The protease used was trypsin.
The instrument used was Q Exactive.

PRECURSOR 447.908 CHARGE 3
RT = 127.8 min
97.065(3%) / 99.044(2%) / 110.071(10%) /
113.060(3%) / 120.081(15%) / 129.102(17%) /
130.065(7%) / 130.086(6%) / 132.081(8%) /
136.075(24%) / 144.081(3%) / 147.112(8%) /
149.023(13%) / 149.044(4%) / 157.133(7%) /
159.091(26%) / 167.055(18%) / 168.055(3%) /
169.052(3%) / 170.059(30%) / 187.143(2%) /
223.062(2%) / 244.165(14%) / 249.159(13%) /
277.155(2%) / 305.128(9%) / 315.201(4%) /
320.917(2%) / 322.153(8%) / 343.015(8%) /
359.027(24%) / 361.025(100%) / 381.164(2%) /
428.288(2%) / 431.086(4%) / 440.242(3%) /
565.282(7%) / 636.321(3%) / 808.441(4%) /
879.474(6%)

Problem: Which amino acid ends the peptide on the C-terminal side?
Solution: K = lysine.

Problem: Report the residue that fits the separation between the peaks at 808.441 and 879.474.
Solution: For a gap of 71.033, the match is alanine (A), with residue mass 71.037.

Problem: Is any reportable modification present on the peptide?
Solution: No, nothing to report.

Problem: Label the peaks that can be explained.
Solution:
147.112	y1
244.165	y2
315.201	y3
428.288	y4
808.441	y7
879.474	y8
440.242	y8²⁺
129.102	y1-H2O
130.086	y1-NH3
322.153	a2
381.164	internal GWH
110.071	Imm-H
136.075	Imm-Y
159.091	Imm-W

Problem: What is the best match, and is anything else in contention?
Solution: WYLAGWHIAPK
Chance of being right: 99%
Lower-ranked matches: n/a

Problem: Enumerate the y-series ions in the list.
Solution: y1, y2, y3, y4, y7 and y8.

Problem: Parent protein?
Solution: Oxysterol-binding protein homolog 6 (OSH6, Q02201), residues 112 to 122.

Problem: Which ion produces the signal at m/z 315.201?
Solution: Ion: y3. m/z: 315.201. Corresponds to the last 3 residues (APK), charge 1+.

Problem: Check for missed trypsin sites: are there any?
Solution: No, none.